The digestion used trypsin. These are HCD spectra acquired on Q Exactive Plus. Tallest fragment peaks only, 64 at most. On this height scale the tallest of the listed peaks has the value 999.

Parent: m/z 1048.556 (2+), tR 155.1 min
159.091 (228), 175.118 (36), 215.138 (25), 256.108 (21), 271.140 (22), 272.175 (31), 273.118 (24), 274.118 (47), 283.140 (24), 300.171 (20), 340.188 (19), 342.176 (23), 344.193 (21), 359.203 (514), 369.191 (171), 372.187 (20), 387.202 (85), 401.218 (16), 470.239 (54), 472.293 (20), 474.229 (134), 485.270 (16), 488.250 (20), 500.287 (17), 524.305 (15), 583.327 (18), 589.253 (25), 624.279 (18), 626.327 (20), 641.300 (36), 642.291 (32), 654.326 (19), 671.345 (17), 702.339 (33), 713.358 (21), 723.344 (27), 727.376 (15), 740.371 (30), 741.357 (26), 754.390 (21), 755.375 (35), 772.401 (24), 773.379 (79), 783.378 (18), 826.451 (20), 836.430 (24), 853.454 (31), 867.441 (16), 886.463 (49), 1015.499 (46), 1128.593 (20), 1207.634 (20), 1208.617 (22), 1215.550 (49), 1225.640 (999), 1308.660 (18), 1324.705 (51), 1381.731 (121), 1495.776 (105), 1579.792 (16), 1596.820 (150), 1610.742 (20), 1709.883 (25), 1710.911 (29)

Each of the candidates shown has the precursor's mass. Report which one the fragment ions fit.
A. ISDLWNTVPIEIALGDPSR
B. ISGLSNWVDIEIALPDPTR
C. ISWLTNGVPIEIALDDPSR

Selected: C, ISWLTNGVPIEIALDDPSR. b and y ion matches: 4 for A, 2 for B and 18 for C.

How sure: 99%
Assigned peaks: imm(W) at 159.091; y_1 at 175.118; internal-LT at 215.138; internal-SW-18 at 256.108; internal-NGV at 271.140; internal-WL-28 at 272.175; internal-TNG at 273.118; internal-SW at 274.118; internal-WL at 300.171; internal-PIE at 340.188; y_3-17 at 342.176; y_3 at 359.203; b_3-18 at 369.191; internal-TNGV at 372.187; b_3 at 387.202; internal-WLT at 401.218; a_4 at 472.293; y_4 at 474.229; internal-SWLT at 488.250; b_4 at 500.287; internal-PIEIA at 524.305; b_5-18 at 583.327; y_5 at 589.253; y_6 at 702.339; b_7-18 at 754.390; b_7-17 at 755.375; b_7 at 772.401; y_7 at 773.379; b_8-18 at 853.454; y_8 at 886.463; y_9 at 1015.499; y_10 at 1128.593; y_11-18 at 1207.634; y_11-17 at 1208.617; y_11 at 1225.640; y_12 at 1324.705; y_13 at 1381.731; y_14 at 1495.776; y_15-17 at 1579.792; y_15 at 1596.820; y_16 at 1709.883